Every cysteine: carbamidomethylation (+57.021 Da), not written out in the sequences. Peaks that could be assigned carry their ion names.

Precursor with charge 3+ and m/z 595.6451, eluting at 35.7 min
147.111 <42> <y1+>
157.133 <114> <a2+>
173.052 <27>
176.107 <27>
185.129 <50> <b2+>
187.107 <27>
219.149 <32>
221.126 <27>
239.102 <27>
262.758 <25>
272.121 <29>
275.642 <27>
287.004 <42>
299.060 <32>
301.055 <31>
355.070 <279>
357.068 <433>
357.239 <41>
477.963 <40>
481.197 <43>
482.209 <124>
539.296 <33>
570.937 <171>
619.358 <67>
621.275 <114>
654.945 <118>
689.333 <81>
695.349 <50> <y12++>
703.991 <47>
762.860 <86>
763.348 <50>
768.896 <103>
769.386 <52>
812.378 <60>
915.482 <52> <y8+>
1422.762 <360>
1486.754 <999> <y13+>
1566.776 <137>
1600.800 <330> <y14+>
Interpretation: ALNPM(+15.99)VDISADREPLK - high
PTMs: oxidation on M5 | Elemental formula: C76H129N21O26S | Calculated monoisotopic mass: 1783.9138 Da | Cleavages seen: 5 of 15 | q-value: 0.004 | Observed mass: 1783.913 Da | Order taken from the database: A1-L2, M5-I8, S9-L15

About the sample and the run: The material is from Drosophila melanogaster. Sample conditions: strain: S2 cells; material: nuclear extract; extract: immunoprecipitation eluate. Proteolytic enzyme: trypsin. The instrument was Orbitrap Fusion Lumos.